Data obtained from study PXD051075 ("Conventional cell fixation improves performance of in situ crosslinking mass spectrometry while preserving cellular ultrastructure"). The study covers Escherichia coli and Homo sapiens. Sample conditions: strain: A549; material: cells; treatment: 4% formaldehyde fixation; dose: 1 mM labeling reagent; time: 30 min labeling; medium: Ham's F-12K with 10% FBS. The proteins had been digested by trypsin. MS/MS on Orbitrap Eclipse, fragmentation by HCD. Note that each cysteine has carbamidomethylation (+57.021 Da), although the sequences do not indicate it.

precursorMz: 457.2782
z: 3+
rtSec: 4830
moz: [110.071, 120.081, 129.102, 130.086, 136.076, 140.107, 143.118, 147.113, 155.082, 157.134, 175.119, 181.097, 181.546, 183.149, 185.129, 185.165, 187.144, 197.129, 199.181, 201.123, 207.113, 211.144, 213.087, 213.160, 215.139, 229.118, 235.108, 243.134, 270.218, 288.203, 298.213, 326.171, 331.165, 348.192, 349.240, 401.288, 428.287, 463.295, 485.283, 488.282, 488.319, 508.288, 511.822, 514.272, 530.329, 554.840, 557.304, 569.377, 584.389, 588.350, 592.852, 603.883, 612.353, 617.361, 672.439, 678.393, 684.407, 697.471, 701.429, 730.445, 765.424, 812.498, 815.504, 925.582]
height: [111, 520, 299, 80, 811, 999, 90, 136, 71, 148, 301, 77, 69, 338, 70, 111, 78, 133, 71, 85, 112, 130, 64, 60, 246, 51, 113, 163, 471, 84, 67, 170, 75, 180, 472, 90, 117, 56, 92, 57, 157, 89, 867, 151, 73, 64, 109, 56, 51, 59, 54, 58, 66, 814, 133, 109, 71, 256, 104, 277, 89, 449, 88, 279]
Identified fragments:
ion	m/z
y_1-18	129.102
y_1-17	130.086
imm. Y	136.076
y_1	147.113
int. PLD	326.171
b_2-17	331.165
b_2	348.192
y_5(2+)	349.240
y_3	428.287
y_7(2+)	463.295
y_8(2+)	511.822
y_4	584.389
y_9(2+)	603.883
y_5	697.471
y_6	812.498
y_7	925.582
Interpretation: YK(prop)PLDLRPK(prop)K (probable)
PTMs: propionylation on K2 and propionylation on K9 | Precursor error: -0.1 ppm | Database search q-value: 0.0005